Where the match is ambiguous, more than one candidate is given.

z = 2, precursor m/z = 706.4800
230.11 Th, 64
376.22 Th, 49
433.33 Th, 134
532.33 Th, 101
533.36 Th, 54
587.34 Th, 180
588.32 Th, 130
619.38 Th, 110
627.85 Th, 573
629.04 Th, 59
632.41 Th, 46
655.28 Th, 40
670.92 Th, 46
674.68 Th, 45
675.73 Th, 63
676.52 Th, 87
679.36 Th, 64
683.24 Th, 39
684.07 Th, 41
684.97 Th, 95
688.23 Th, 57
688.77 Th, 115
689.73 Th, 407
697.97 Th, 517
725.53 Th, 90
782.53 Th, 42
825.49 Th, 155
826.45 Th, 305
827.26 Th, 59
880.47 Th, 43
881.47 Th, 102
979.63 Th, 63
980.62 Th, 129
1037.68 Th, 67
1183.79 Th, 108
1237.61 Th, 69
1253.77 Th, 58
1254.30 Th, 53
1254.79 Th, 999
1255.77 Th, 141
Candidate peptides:
1) [TMT6plex]-K[TMT6plex]HGVVGK[TMT6plex] (prob. 98%)
Modified residues: a TMT 6/10/11-plex tag on the N-terminus, a TMT 6/10/11-plex tag on K1 and a TMT 6/10/11-plex tag on K7
Calculated monoisotopic mass: 1410.9280 Da
Mass error: +12.4 ppm
Share of listed intensity explained: 13%
Cleavages seen: 4 of 6
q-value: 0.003
Protein: Aconitate hydratase A (acnA, P25516)
Species: Escherichia coli
Precursor neutral mass: 1410.945 Da
Order not fixed by the main ion series: H2-V4
Peak annotations:
376.22	y1 +K[TMT6plex]
433.33	y2 +G
532.33	y3 +V
825.49	y6 +HGV
587.34	b1 +[TMT6plex]-K[TMT6plex]
880.47	b4 +HGV
979.63	b5 +V

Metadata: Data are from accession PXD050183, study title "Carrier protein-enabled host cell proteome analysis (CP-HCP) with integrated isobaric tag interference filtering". This sample is of Escherichia coli origin. The sample: strain: DH5-alpha; material: cell lysate digest; medium: LB broth. Proteins were digested with trypsin. Spectra were acquired by CID fragmentation; the instrument was Orbitrap Fusion. The fragment scans are low resolution (about ±0.5 m/z).